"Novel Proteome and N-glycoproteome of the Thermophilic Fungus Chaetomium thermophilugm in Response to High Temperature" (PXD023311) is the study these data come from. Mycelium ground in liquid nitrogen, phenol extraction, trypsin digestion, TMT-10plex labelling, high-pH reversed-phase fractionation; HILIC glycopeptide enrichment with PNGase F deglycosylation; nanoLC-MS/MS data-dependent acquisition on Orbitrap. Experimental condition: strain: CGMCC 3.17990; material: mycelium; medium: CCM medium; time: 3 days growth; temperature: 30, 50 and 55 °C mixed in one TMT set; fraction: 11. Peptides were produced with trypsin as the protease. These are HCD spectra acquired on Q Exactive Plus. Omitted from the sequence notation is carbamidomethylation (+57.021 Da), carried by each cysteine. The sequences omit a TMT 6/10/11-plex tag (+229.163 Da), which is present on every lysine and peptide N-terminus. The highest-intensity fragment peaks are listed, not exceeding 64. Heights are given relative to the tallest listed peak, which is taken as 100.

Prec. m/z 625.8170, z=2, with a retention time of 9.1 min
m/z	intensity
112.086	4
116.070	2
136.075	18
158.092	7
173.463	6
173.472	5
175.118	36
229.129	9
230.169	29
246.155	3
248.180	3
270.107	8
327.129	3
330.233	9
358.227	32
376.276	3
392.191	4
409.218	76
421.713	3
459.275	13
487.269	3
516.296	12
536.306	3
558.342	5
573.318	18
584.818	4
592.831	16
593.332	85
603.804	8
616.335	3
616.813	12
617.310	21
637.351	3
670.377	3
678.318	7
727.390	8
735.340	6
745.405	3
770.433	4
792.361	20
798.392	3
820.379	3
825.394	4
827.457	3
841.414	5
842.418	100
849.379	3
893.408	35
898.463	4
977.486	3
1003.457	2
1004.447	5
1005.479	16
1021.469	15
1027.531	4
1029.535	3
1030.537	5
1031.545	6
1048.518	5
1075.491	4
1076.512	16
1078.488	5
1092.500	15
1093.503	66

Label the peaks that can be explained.
175.12 [y1], 246.16 [y2], 409.22 [y3], 678.32 [y6], 735.34 [y7], 792.36 [y8], 893.41 [y9], 358.23 [b1], 459.28 [b2], 516.30 [b3], 573.32 [b4], 727.39 [b6], 842.42 [b7], 1005.48 [b8], 1076.51 [b9], 158.09 [y1-NH3], 229.13 [y2-NH3], 392.19 [y3-NH3], 825.39 [b7-NH3], 330.23 [a1], 977.49 [a8], 1048.52 [a9], 616.81 [precursor-H2O++], 617.31 [precursor-NH3++], 270.11 [internal PGD], 327.13 [internal GPGD], 112.09 [immonium R-NH3], 136.08 [immonium Y], 230.17 [tag ion]

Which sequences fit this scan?
QTGGPGDYAR 0.99